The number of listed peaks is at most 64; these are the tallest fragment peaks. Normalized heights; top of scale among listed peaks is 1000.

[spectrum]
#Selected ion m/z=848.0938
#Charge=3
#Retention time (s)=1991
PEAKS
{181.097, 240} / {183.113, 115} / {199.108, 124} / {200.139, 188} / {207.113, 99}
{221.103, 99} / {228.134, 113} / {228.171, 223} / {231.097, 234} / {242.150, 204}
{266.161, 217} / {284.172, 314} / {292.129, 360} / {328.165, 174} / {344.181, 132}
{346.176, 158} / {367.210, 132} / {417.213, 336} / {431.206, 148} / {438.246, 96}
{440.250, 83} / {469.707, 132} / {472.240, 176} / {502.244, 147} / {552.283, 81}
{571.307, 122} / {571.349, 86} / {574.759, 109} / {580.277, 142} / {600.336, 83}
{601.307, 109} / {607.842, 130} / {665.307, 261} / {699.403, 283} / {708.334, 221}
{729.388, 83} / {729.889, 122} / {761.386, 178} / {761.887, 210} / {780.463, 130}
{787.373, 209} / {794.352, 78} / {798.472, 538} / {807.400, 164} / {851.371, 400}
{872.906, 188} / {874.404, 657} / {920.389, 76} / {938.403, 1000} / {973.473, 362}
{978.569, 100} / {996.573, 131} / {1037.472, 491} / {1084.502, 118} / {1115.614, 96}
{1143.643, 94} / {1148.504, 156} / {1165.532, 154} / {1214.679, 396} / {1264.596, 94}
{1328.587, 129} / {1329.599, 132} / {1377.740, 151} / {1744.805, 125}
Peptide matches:
#1 VKTELQVPTFAYQVSGEYAM(ox)HK | secure
Monoisotopic mass: 2541.2574 Da; Precursor mass error: +0.9 ppm; Matched intensity: 88%; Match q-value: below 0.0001; Protein: Delta-aminolevulinic acid dehydratase (hemB, B6EHB2); Measured neutral mass: 2541.260 Da
Ion assignments: internal PT-H2O = 181.097; internal PT = 199.108; internal QV-CO = 200.139; internal QV = 228.134; b(2) = 228.171; internal TE = 231.097; internal LQ = 242.150; y(2)-H2O = 266.161; y(2) = 284.172; internal YQ = 292.129; internal PTF-H2O = 328.165; internal TEL = 344.181; internal PTF = 346.176; y(3)-CH4SO = 367.210; internal PTFA = 417.213; y(3) = 431.206; y(4)-CH4SO = 438.246; b(4)-H2O = 440.250; y(8)++ = 469.707; internal TELQ = 472.240; y(4) = 502.244; b(5) = 571.349; y(10)-NH3++ = 574.759; internal PTFAY = 580.277; y(5)-CH4SO = 601.307; b(11)++ = 607.842; y(5) = 665.307; b(6) = 699.403; internal PTFAYQ = 708.334; b(7)-H2O = 780.463; y(7)-CH4SO = 787.373; y(6) = 794.352; b(7) = 798.472; y(7) = 851.371; y(15)++ = 872.906; y(8)-CH4SO = 874.404; y(8)-H2O = 920.389; y(8) = 938.403; y(9)-CH4SO = 973.473; b(9)-H2O = 978.569; b(9) = 996.573; y(9) = 1037.472; b(10) = 1143.643; y(10)-NH3 = 1148.504; y(10) = 1165.532; b(11) = 1214.679; y(11)-CH4SO = 1264.596; y(11) = 1328.587; y(11) isotope = 1329.599; b(12) = 1377.740; y(15) = 1744.805

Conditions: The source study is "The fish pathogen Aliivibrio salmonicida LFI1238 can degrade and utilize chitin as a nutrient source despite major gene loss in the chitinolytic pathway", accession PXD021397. Organism(s): Aliivibrio salmonicida LFI1238. Sample conditions: strain: LFI1238; medium: minimal medium with 1% beta-chitin as sole carbon source; time: mid-exponential phase. Protein digestion was performed with trypsin. MS instrument: Q Exactive | fragmentation: HCD.